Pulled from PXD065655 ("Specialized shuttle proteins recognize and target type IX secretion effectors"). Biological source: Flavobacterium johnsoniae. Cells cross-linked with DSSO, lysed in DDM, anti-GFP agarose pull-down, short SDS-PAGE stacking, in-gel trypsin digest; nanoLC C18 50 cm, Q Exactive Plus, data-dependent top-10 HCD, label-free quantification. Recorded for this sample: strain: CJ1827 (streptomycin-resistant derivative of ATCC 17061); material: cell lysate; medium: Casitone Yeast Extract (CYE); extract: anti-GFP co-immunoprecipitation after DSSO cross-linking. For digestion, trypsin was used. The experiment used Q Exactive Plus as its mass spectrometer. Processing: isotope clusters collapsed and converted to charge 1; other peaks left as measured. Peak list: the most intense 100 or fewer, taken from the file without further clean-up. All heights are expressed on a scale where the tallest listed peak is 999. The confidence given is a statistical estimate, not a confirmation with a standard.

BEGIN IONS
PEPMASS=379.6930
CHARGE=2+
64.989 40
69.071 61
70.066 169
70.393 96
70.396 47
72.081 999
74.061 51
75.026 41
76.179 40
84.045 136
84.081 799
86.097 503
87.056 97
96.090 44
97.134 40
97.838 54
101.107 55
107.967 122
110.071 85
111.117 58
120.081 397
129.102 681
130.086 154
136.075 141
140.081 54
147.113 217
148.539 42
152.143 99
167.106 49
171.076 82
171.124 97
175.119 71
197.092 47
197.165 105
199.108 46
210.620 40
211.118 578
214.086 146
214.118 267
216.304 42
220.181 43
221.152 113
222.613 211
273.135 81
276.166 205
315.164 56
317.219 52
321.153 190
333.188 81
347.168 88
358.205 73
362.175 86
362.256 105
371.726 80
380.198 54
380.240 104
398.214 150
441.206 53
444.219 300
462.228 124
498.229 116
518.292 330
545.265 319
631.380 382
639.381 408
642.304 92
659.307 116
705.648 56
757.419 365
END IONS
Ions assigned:
70.066 → immonium P
72.081 → immonium V
74.061 → immonium T
87.056 → immonium N
175.119 → y1+
197.092 → b2-NH3+
214.118 → b2+
222.613 → y4++
273.135 → y5++
315.164 → b3+
321.153 → y6-H2O++
347.168 → y3+
444.219 → y4+
545.265 → y5+
659.307 → y6+
ID: VNTPS(fo)GR
Match confidence: highly likely, 85%
Modified residues: formylation on S5
Chemical formula: C30H51N11O12
Calculated monoisotopic mass: 757.3719 Da
Matched intensity: 27%
Bonds covered: 5 of 6
Protein's organism: Flavobacterium johnsoniae
Residues the ladder does not order: S5-G6